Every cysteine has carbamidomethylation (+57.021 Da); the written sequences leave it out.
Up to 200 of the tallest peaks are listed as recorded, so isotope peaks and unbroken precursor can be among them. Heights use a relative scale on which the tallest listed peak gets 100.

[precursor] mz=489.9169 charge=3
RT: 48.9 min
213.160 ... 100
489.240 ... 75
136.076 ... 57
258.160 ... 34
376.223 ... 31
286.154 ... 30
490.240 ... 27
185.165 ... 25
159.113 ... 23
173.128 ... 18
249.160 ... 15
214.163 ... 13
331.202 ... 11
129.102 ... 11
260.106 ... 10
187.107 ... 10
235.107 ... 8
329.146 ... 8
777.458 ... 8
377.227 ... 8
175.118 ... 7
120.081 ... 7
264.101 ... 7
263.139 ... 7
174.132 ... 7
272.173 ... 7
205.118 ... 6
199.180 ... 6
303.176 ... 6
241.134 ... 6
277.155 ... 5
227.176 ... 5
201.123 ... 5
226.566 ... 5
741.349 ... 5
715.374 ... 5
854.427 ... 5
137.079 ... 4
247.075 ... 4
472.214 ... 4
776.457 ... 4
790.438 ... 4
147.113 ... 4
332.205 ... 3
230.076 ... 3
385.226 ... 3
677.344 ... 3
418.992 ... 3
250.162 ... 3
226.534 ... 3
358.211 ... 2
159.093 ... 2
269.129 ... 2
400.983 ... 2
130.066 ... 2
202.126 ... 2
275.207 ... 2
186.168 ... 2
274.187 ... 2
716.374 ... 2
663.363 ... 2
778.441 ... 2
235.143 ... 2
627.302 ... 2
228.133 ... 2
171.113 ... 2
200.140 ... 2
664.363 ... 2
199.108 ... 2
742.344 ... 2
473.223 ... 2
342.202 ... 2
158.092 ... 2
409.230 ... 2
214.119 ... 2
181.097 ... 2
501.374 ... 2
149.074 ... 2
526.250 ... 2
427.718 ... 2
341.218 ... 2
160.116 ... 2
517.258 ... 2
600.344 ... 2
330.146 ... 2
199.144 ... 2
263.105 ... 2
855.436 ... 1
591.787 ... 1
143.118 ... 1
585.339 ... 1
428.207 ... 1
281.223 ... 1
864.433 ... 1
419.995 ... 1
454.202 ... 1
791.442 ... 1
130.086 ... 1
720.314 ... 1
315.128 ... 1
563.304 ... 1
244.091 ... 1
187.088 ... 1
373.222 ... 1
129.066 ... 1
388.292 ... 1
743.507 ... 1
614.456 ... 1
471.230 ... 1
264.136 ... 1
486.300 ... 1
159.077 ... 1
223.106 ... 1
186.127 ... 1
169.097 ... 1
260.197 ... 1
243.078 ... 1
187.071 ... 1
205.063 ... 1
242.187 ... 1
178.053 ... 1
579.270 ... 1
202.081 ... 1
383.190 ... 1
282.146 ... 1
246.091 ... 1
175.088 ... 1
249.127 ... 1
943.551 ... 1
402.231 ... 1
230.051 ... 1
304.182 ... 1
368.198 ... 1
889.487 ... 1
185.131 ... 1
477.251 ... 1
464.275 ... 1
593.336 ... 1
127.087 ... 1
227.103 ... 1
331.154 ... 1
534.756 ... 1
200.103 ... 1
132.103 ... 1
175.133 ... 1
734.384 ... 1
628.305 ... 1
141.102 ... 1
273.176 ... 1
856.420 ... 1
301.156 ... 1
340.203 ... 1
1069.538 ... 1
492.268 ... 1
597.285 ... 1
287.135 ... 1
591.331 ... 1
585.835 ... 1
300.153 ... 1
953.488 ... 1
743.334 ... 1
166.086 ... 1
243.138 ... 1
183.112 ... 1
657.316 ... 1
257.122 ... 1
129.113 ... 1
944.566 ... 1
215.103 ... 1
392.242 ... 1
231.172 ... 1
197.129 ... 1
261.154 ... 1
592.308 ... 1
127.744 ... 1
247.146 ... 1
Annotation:
y1: 175.118
y2: 272.173
y3: 409.230
y3++: 205.118
y5: 627.302
y6: 741.349
y7: 854.427
y7++: 427.718
y8: 953.488
y8++: 477.251
y10++: 591.787
b2: 187.107
y1-NH3: 158.092
y4-CH4SO: 492.268
y5-CH4SO: 563.304
y6-CH4SO: 677.344
y9-NH3++: 526.250
b2-H2O: 169.097
b4-NH3: 383.190
b6-NH3: 597.285
a2: 159.113
immonium R: 129.113
a2 13C: 160.116
y2 13C: 273.176
y5 13C: 628.305
y7 13C: 855.436
Peptide call: SVVNDVLNAM(+15.99)HPR
Est. probability: 0.90
Molecular formula: C61H102N20O20S
Calculated mass: 1466.7300 Da
Precursor error: -0.8 ppm
Matched intensity: 11%
Cleavages seen: 9 of 12
Protein match: histidine kinase (Ferpe_1932, H9UEN8)
Location: 300-312
Observed mass: 1466.729 Da

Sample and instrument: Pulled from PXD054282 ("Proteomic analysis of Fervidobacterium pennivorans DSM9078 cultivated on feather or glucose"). Sample source (organism): Fervidobacterium pennivorans DSM 9078. The sample: strain: DSM 9078; genome: CP003260. Enzymatic digestion was performed using trypsin. Tandem mass spectra were obtained on Orbitrap Exploris 480.